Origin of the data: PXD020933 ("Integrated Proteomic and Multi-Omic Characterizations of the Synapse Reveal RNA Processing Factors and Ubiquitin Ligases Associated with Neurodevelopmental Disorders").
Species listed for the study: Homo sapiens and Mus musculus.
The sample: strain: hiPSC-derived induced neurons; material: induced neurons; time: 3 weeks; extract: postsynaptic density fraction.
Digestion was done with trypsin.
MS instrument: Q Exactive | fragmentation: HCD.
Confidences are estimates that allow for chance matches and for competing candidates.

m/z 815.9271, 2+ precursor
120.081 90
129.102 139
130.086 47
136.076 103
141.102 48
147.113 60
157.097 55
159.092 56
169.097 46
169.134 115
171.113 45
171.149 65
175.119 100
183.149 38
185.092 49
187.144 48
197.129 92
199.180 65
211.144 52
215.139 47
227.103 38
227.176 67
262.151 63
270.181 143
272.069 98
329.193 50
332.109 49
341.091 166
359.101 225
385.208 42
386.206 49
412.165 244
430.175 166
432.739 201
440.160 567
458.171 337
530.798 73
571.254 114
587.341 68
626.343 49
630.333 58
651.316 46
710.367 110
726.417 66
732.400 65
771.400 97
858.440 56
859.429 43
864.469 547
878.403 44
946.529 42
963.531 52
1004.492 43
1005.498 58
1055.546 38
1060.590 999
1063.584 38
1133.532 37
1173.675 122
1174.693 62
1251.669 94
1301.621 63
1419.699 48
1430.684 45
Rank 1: C[+57.0215]Q[-17.0265]SVLPVPSTHIGPR
Conf.: more likely than not
Ions assigned: int PS-CO = 157.097, int PV-CO = 169.134, int IG = 171.113, y1 = 175.119, int LP-CO = 183.149, int PS = 185.092, int PV = 197.129, int LP = 211.144, b2 = 272.069, y3 = 329.193, b3-H2O = 341.091, b3 = 359.101, int VPST = 385.208, a4 = 430.175, y8++ = 432.739, b4-H2O = 440.160, b4 = 458.171, y10++ = 530.798, b5 = 571.254, y11++ = 587.341, y8 = 864.469, y9 = 963.531, y10 = 1060.590, y11 = 1173.675